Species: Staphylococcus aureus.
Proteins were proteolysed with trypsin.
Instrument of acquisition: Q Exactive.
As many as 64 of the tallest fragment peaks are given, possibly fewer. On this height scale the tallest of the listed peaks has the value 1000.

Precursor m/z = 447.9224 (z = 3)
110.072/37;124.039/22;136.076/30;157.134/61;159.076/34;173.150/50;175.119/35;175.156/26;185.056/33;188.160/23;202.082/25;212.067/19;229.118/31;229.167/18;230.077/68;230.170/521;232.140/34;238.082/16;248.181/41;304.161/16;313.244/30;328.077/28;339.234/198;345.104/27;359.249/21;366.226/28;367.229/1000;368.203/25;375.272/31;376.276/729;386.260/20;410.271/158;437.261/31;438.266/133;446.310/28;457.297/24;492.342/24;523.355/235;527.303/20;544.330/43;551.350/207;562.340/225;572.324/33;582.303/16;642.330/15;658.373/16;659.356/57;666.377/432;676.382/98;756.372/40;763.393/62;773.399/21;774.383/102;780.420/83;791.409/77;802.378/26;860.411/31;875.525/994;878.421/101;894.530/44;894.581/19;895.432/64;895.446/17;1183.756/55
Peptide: (tmt)-HALDNDAK(tmt), 99%
Modifications: a TMT 6/10/11-plex tag on the N-terminus and a TMT 6/10/11-plex tag on K8; Molecular formula: C52[13C]8H98N14[15N]2O18; Calculated monoisotopic mass: 1340.7454 Da; Precursor mass error: -0.0 ppm; Explained intensity: 69%; Bonds covered: 7 of 7; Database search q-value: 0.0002
Annotated peaks: {"b1": 367.23, "y1": 376.28, "cleaved tag": 230.17, "b4": 666.38, "a3": 523.36, "y3": 562.34, "b3": 551.35, "a1": 339.23, "a2": 410.27, "b2": 438.27, "y5-NH3": 774.38, "b6-NH3": 878.42, "y4": 676.38, "b5": 780.42, "y5": 791.41, "int. DN": 230.08, "b5-NH3": 763.39, "y4-NH3": 659.36, "y3-H2O": 544.33, "immonium H": 110.07, "int. LD": 229.12, "int. DND": 345.10, "int. DN-CO": 202.08, "y5-H2O": 773.40, "y1-NH3": 359.25, "b6": 895.45, "y4-H2O": 658.37}